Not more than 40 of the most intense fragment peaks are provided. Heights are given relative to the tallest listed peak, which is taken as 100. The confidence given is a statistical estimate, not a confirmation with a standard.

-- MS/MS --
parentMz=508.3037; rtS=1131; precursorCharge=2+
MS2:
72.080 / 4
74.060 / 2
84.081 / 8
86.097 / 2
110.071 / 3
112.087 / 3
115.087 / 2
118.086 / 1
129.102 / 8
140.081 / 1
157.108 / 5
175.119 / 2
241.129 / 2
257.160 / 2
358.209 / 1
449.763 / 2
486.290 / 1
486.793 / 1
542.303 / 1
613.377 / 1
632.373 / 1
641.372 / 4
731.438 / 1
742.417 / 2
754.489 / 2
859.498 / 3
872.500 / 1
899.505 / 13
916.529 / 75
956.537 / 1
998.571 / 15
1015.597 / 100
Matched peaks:
72.08	V immonium
74.06	T immonium
112.09	R-17 immonium
118.09	y1
257.16	y2-17
358.21	y3-17
449.76	b8(2+)
542.30	b5
613.38	a6
632.37	y6
641.37	b6
731.44	y7
742.42	b7
859.50	y8
1015.60	precursor
Top candidate: RQVTGVTRV
Confidence: 0.90
Modified residues: none | Chemical formula: C42H78N16O13 | Calculated mass: 1014.5934 Da | Precursor error: -0.6 ppm | Bonds covered: 7 of 8 | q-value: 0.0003 | Protein match: Nascent polypeptide-associated complex subunit alpha (NACA, Q13765) | Protein's organism: Homo sapiens | Order taken from the database: T4-G5

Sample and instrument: The sample is from Homo sapiens. Protease treatment was omitted before the peptides were measured. Instrument: Q Exactive.